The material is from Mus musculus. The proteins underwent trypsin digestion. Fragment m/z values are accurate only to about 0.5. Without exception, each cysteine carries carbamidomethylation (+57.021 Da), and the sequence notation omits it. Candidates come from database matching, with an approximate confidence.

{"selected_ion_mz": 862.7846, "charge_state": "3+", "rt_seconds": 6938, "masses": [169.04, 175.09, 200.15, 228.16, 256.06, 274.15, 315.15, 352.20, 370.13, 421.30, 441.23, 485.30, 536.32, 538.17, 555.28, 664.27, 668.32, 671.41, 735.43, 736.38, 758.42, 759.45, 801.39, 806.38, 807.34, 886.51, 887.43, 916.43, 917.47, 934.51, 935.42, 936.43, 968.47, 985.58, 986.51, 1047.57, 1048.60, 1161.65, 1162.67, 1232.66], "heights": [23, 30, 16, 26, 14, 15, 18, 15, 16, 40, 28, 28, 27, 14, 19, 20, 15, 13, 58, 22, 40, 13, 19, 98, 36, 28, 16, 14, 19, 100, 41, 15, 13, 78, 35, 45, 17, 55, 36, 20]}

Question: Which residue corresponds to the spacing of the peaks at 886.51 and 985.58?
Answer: Between the peaks lies a gap of 99.07, matching valine (V), for which the residue mass is 99.07.

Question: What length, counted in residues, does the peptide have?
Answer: Length: 24 residues.

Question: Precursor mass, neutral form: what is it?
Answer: Taking the proton mass 1.00728 off the m/z and then multiplying by 3 gives 2585.332 Da.

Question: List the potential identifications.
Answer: {"VQSWKGSLVPASNANLQAAQDFVR": 0.99}

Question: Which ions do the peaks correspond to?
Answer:
175.09,y1
274.15,y2
421.30,y3
536.32,y4
664.27,y5
735.43,y6
806.38,y7
934.51,y8
1047.57,y9
1161.65,y10
1232.66,y11
801.39,y15^2
758.42,y21^3
228.16,b2
315.15,b3
886.51,b8
985.58,b9
916.43,y8-H2O
668.32,b6-H2O
968.47,b9-NH3
200.15,a2
917.47,y8-NH3 or b18-H2O^2
736.38,y6 13C
807.34,y7 13C
887.43,b8 13C
935.42,y8 13C
986.51,b9 13C
1048.60,y9 13C
1162.67,y10 13C

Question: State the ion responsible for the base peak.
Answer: The identity of the m/z 934.51 peak is y8: the last 8 residues (QAAQDFVR), charge 1+.

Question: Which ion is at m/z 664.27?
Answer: m/z 664.27 is due to y5, that is, the last 5 residues (QDFVR), charge 1+.